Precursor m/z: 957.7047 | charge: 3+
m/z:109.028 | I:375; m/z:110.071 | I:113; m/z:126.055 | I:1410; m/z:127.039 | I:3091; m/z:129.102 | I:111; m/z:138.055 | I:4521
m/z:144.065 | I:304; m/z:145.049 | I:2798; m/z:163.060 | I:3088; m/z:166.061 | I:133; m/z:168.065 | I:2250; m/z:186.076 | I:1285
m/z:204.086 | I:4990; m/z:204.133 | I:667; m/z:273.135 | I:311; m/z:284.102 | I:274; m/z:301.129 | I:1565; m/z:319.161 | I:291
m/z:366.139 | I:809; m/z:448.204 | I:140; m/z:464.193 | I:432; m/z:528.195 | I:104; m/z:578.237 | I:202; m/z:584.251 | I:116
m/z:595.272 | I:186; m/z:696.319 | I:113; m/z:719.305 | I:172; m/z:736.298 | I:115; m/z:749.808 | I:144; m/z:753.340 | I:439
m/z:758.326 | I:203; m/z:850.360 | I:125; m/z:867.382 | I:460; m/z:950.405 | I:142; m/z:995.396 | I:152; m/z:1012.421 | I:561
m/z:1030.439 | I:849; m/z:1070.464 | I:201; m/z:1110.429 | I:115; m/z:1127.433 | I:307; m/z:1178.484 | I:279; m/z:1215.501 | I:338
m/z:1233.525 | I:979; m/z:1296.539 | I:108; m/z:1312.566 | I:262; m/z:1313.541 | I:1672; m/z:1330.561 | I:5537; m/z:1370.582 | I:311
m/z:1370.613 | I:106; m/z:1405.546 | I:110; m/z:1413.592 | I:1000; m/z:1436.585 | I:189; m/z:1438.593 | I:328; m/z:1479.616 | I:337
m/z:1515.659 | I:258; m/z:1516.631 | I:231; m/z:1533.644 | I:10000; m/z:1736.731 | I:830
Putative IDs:
1. YHYN(+1540.53)GTFEDGK, probability 90%
Elemental formula: C118H175N17O65 | Theoretical neutral mass: 2870.0911 Da | Error: +0.4 ppm | Matched intensity: 67% | Neutral mass: 2870.092 Da
Fragment matches:
m/z:109.028 | I:375 | id:unknown; m/z:110.071 | I:113 | id:H immonium; m/z:126.055 | I:1410 | id:unknown; m/z:127.039 | I:3091 | id:unknown; m/z:129.102 | I:111 | id:y(1)-18; m/z:138.055 | I:4521 | id:oxonium HexNAc fragment
m/z:144.065 | I:304 | id:oxonium HexNAc fragment; m/z:145.049 | I:2798 | id:unknown; m/z:163.060 | I:3088 | id:unknown; m/z:166.061 | I:133 | id:unknown; m/z:168.065 | I:2250 | id:oxonium HexNAc-2H2O; m/z:186.076 | I:1285 | id:oxonium HexNAc-H2O
m/z:204.086 | I:4990 | id:oxonium HexNAc; m/z:204.133 | I:667 | id:y(2); m/z:273.135 | I:311 | id:a(2); m/z:284.102 | I:274 | id:unknown; m/z:301.129 | I:1565 | id:b(2); m/z:319.161 | I:291 | id:y(3)
m/z:366.139 | I:809 | id:oxonium HexHexNAc; m/z:448.204 | I:140 | id:y(4); m/z:464.193 | I:432 | id:b(3); m/z:528.195 | I:104 | id:oxonium Hex2HexNAc; m/z:578.237 | I:202 | id:b(4); m/z:584.251 | I:116 | id:y(10)^2
m/z:595.272 | I:186 | id:y(5); m/z:696.319 | I:113 | id:y(6); m/z:719.305 | I:172 | id:unknown; m/z:736.298 | I:115 | id:b(6); m/z:749.808 | I:144 | id:unknown; m/z:753.340 | I:439 | id:y(7)
m/z:758.326 | I:203 | id:unknown; m/z:850.360 | I:125 | id:y(8)-17; m/z:867.382 | I:460 | id:y(8); m/z:950.405 | I:142 | id:unknown; m/z:995.396 | I:152 | id:b(8)-17; m/z:1012.421 | I:561 | id:b(8)
m/z:1030.439 | I:849 | id:y(9); m/z:1070.464 | I:201 | id:unknown; m/z:1110.429 | I:115 | id:b(9)-17; m/z:1127.433 | I:307 | id:b(9); m/z:1178.484 | I:279 | id:unknown; m/z:1215.501 | I:338 | id:unknown
m/z:1233.525 | I:979 | id:unknown; m/z:1296.539 | I:108 | id:unknown; m/z:1312.566 | I:262 | id:unknown; m/z:1313.541 | I:1672 | id:unknown; m/z:1330.561 | I:5537 | id:Y0; m/z:1370.582 | I:311 | id:unknown
m/z:1370.613 | I:106 | id:unknown; m/z:1405.546 | I:110 | id:unknown; m/z:1413.592 | I:1000 | id:unknown; m/z:1436.585 | I:189 | id:unknown; m/z:1438.593 | I:328 | id:unknown; m/z:1479.616 | I:337 | id:unknown
m/z:1515.659 | I:258 | id:unknown; m/z:1516.631 | I:231 | id:unknown; m/z:1533.644 | I:10000 | id:Y1; m/z:1736.731 | I:830 | id:Y2

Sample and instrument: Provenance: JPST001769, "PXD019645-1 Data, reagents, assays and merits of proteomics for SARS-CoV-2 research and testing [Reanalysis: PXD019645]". Protease: trypsin. The measurements were made on Orbitrap Fusion Lumos.